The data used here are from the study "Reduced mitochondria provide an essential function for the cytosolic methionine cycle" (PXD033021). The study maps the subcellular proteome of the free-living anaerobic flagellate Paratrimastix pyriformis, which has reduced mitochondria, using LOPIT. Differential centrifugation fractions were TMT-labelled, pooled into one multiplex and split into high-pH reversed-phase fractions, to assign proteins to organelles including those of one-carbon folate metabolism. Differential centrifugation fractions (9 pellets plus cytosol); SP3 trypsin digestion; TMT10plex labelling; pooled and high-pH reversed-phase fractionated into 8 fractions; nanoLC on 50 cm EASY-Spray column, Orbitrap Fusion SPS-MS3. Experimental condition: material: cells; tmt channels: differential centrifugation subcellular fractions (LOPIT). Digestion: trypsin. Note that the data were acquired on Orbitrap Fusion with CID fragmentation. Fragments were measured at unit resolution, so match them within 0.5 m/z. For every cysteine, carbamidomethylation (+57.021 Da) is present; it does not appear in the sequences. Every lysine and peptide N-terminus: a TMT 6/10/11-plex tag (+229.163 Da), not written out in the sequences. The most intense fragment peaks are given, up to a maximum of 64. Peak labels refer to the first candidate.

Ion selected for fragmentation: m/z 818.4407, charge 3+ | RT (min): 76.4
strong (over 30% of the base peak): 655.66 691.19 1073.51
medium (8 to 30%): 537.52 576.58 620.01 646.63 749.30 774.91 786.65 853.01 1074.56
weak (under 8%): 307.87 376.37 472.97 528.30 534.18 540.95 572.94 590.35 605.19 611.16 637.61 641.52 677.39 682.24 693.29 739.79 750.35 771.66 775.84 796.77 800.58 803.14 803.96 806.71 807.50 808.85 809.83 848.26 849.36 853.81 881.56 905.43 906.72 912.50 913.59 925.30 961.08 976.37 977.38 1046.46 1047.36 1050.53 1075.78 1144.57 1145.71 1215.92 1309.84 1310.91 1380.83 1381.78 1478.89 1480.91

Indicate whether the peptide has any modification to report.
No modifications to list.

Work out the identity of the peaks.
534.18 [y6] | 605.19 [y7 +A] | 749.30 [y9 +GS] | 905.43 [y11 +GV] | 976.37 [y12 +A] | 1073.51 [y13 +P] | 537.52 [y13++] | 1144.57 [y14 +A] | 572.94 [y14++] | 771.66 [y19++] | 912.50 [b7] | 540.95 [b9++ +PA] | 576.58 [b10++ +A] | 620.01 [b11++ +S] | 655.66 [b12++ +A] | 1380.83 [b13 +A] | 691.19 [b13++] | 774.91 [b15++ +PA] | 853.01 [b17++ +GV] | 881.56 [b18++ +G] | 750.35 [y9 13C] | 913.59 [b7 13C] | 977.38 [y12 13C] | 1074.56 [y13 13C] | 1145.71 [y14 13C] | 1381.78 [b13 13C]

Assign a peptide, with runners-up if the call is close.
  RIDGGLAPAASAAPAGVGSAGSGASR | 99%

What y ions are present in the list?
y6, y7, y9, y11, y12, y13, y14 and y19.

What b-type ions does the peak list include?
b7, b9, b10, b11, b12, b13, b15, b17 and b18.

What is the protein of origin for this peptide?
Neuroblastoma-amplified sequence (PAPYR_3688, A0ABQ8UM75), residues 890 to 915.